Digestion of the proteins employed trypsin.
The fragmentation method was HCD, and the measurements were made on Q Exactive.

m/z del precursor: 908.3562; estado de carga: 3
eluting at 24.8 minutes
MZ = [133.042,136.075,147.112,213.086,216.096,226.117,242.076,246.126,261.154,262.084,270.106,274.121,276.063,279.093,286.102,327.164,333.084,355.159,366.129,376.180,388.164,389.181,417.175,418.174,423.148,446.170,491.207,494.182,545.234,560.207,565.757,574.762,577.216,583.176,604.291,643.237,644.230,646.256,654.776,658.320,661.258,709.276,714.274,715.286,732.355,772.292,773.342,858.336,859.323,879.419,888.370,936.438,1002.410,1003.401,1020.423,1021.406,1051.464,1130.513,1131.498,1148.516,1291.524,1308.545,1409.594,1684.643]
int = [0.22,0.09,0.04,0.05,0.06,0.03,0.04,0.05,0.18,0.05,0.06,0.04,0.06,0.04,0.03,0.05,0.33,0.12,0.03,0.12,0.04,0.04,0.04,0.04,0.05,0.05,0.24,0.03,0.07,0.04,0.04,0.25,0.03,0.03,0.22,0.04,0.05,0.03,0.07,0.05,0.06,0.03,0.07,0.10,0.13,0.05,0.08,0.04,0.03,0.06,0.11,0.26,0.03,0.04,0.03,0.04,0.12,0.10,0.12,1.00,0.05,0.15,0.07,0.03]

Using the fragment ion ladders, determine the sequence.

The precursor ion (m/z 908.3562, charge 3+) has a neutral mass of 2722.047 Da.

From a start of water plus a proton (19.018), the y ions read from the C-terminal end:
y1 147.112: +128.094 = K
y2 261.154: +114.042 = N
y3 376.180: +115.026 = D
y4 491.207: +115.027 = D
y5 604.291: +113.084 = L/I
y6 732.355: +128.064 = Q
y7 879.419: +147.064 = F
y8 936.438: +57.019 = G
y9 1051.464: +115.026 = D
y10 1148.516: +97.052 = P
y11 1308.545: +160.029 = C(+57.02)
y12 1409.594: +101.049 = T
y14 1684.643: +275.049 = perhaps C(+57.02) + D (order unknown)
Last y ion to whole peptide (MH+): 1038.41 = a gap of unknown composition

b ions read from the N-terminal end; the starting point is a proton (1.007):
b? 333.084: +332.077 = a gap of unknown composition
b? 446.170: +113.086 = L/I
b? 560.207: +114.037 = N
b? 661.258: +101.051 = T

b 661.258 plus y 1684.643 differs from the neutral mass plus two protons by 378.16 = a gap of unknown composition

Combined: [gap 332.077]LNT[gap 378.16][gap 275.049]TC(cam)PDGFQLDDNK. These steps give only the mass of each gap. I and L are not distinguished.

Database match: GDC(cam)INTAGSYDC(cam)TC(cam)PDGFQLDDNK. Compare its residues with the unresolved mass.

Gap 332.077 -> GDC(cam) (332.079)
Gap 378.16 -> AGSY (378.154)
Gap 275.049 -> DC(cam) (275.058)
Peptide mass: 2722.058 Da (calculated).

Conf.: 0.99
Assigned peaks: 133.042 [Imm-C(cam)] | 136.075 [Imm-Y] | 147.112 [y1] | 213.086 [int(PD)] | 216.096 [int(NT)] | 246.126 [int(C(cam)I-CO)] | 261.154 [y2] | 262.084 [int(C(cam)T)] | 270.106 [int(PDG)] | 274.121 [int(C(cam)I)] | 276.063 [int(DC(cam))] | 333.084 [b3] | 366.129 [int(SYD)] | 376.180 [y3] | 388.164 [int(C(cam)IN)] | 417.175 [int(PDGF)] | 418.174 [a4] | 423.148 [int(GSYD)] | 446.170 [b4] | 491.207 [y4] | 545.234 [int(PDGFQ)] | 560.207 [b5] | 565.757 [y10-H2O 2+] | 574.762 [y10 2+] | 604.291 [y5] | 644.230 [b6-NH3] | 654.776 [y11 2+] | 658.320 [int(PDGFQL)] | 661.258 [b6] | 732.355 [y6] | 772.292 [b8-NH3] | 858.336 [b9-H2O] | 859.323 [b9-NH3] | 879.419 [y7] | 936.438 [y8] | 1021.406 [b10-H2O] | 1051.464 [y9] | 1130.513 [y10-H2O] | 1131.498 [y10-NH3] | 1148.516 [y10] | 1291.524 [y11-NH3] | 1308.545 [y11] | 1409.594 [y12] | 1684.643 [y14]